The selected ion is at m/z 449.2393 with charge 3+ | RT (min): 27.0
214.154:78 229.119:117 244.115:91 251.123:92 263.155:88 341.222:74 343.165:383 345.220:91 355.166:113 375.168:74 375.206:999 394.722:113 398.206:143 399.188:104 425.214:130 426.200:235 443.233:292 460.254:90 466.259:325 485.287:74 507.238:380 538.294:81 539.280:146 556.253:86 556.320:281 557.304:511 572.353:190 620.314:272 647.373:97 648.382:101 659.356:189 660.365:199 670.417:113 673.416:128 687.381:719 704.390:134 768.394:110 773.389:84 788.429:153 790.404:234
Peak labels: 355.166: b3-NH3, 375.206: y3, 425.214: b4-H2O, 426.200: b4-NH3, 443.233: b4, 538.294: b5-H2O, 539.280: b5-NH3, 659.356: y6, 790.404: y7
What it could be:
1. QKDAIMGNIPMK (fairly confident)
Modified residues: none
Molecular formula: C57H100N16O17S2
Precursor mass error: +5.0 ppm
Explained intensity: 31%
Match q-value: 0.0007
From protein: 3-oxoacyl-[acyl-carrier-protein] reductase (fabG, Q57EQ9)
Location: 197-208

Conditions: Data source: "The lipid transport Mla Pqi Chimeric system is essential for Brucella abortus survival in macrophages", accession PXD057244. Sampled organism(s): Brucella abortus. Sample conditions: material: cell lysate; extract: Strep-tag affinity pull-down of MpcA (MagStrep XT beads). Protease: trypsin. Spectra were acquired on timsTOF Pro.